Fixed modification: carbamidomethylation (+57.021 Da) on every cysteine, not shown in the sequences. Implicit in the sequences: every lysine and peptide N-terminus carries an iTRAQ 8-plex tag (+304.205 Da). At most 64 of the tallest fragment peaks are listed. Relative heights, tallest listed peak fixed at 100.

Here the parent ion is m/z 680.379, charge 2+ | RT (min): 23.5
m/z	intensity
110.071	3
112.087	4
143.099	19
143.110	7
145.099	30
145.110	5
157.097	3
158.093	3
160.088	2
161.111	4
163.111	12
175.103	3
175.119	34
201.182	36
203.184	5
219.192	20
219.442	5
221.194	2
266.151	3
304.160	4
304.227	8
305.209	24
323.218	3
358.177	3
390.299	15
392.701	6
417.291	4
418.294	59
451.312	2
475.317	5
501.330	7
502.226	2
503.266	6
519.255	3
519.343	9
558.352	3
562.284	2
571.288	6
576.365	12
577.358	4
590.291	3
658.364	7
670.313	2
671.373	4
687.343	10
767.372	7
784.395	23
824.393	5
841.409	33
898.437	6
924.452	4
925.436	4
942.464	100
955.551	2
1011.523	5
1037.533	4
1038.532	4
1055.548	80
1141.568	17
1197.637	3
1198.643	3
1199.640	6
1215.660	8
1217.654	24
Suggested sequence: ITGPPANTER - 99%
Modifications: only the fixed ones | Molecular formula: C51[13C]7H98N17[15N]O19 | Monoisotopic mass: 1358.7461 Da | Intensity explained: 48% | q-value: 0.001 | Neutral mass: 1358.743 Da | Order not shown by the fragments: none
Assignments: 112.087 is imm R-NH3 | 158.093 is y1-NH3 | 175.119 is y1 | 266.151 is int PPA | 304.160 is y2 | 390.299 is a1 | 392.701 is y7++ | 418.294 is b1 | 501.330 is b2-H2O | 502.226 is y4-NH3 | 519.255 is y4 | 519.343 is b2 | 558.352 is b3-H2O | 576.365 is b3 | 590.291 is y5 | 670.313 is y6-NH3 | 671.373 is p-H2O++ | 687.343 is y6 | 767.372 is y7-NH3 | 784.395 is y7 | 824.393 is y8-NH3 | 841.409 is y8 | 924.452 is y9-H2O | 925.436 is y9-NH3 | 942.464 is y9 | 955.551 is b7

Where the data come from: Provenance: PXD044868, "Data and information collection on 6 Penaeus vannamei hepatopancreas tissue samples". The sample material stems from Penaeus vannamei. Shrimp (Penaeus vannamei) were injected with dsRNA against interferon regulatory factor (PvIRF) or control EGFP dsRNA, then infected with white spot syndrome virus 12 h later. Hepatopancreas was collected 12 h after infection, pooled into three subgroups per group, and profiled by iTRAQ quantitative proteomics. Recorded for this sample: material: hepatopancreas; treatment: white spot syndrome virus infection; time: 12 h post infection. The protein sample was treated with trypsin for digestion. Measurements were performed with Q Exactive HF as the instrument.